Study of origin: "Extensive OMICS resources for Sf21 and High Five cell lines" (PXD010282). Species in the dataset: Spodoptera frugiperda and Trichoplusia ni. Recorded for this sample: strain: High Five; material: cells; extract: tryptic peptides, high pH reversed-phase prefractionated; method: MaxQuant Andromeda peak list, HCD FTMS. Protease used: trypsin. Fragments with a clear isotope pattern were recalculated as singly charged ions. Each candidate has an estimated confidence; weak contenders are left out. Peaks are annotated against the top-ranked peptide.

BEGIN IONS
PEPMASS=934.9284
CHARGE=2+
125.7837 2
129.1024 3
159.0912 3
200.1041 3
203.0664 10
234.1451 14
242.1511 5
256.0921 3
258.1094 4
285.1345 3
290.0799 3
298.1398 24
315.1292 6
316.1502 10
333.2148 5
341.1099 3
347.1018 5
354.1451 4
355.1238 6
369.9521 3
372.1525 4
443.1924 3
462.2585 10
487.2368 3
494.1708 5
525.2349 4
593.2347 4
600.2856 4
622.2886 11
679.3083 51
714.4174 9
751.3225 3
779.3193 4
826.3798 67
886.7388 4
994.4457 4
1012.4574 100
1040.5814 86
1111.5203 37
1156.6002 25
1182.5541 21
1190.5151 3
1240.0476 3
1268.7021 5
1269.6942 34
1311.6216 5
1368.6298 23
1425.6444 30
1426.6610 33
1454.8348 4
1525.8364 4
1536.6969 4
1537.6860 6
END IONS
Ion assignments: 234.1451 y2 +SK; 333.2148 y3 +V; 462.2585 y4 +E; 622.2886 y5 +C[Carbamidomethyl]; 679.3083 y6 +G; 826.3798 y7 +F; 1012.4574 y8 +W; 1111.5203 y9 +V; 1182.5541 y10 +A; 1311.6216 y11 +E; 1368.6298 y12 +G; 1425.6444 y13 +G; 203.0664 b2 +DS; 316.1502 b3 +I; 129.1024 y1-H2O; 994.4457 y8-H2O; 1536.6969 y14-NH3; 298.1398 b3-H2O; 242.1511 internal IQ; 258.1094 internal GEA; 290.0799 internal C[Carbamidomethyl]E; 315.1292 internal GGEA; 347.1018 internal GC[Carbamidomethyl]E; 372.1525 internal QGGE; 494.1708 internal FGC[Carbamidomethyl]E; 159.0912 imm(W)
Best candidate: DSIQGGEAVWFGC[Carbamidomethyl]EVSK
Probability correct: 0.99
Lower-ranked matches: none
Monoisotopic mass: 1867.8411 Da
Mass error: +0.6 ppm
Explained intensity: 63%
Protein: Bleomycin hydrolase (LOC113502864, A0A7E5WI75)
Residues: 339-355
Observed mass: 1867.842 Da
Order taken from the database: D1-S2, S16-K17